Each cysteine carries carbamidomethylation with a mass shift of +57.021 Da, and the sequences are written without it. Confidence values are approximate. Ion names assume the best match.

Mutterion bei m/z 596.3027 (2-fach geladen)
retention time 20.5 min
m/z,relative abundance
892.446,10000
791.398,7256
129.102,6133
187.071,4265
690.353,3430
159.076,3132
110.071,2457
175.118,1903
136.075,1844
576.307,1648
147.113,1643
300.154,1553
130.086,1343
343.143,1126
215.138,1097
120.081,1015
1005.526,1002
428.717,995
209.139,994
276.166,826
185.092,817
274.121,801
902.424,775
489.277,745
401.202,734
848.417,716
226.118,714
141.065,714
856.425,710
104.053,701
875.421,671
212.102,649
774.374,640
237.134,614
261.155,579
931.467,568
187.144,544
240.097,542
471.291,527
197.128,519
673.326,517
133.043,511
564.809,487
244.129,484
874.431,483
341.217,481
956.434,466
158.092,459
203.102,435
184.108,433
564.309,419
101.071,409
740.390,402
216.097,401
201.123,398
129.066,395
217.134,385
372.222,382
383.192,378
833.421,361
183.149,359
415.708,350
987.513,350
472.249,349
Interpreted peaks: 892.446 = y8, 791.398 = y7, 187.071 = b2, 690.353 = y6, 159.076 = a2, 175.118 = y1, 576.307 = y5, 300.154 = b3, 215.138 = internal LT, 1005.526 = y9, 276.166 = y2, 185.092 = internal TT-H2O, 489.277 = y4, 401.202 = b4, 875.421 = y8-NH3, 774.374 = y7-NH3, 187.144 = internal LT-CO, 197.128 = internal LT-H2O, 673.326 = y6-NH3, 874.431 = y8-H2O, 158.092 = y1-NH3, 203.102 = internal TT, 216.097 = internal TN, 201.123 = internal VT, 383.192 = b4-H2O, 987.513 = y9-H2O, 472.249 = y4-NH3
First choice: DALTTNSNVTR, probability 0.99
Mods: none
Chemical formula: C47H82N16O20
Precursor mass error: +1.4 ppm
Matched intensity: 58%
Backbone bonds with an ion: 8 of 10
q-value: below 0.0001
From protein: non-specific serine/threonine protein kinase (LOC116303209, A0A6P8INW3)
Location: 481-491

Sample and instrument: Sample organism: Actinia fragacea. Sample details: material: nematocysts; extract: SDT buffer protein extract, trypsin digest. Peptides were produced with trypsin as the protease. MS instrument: Q Exactive HF.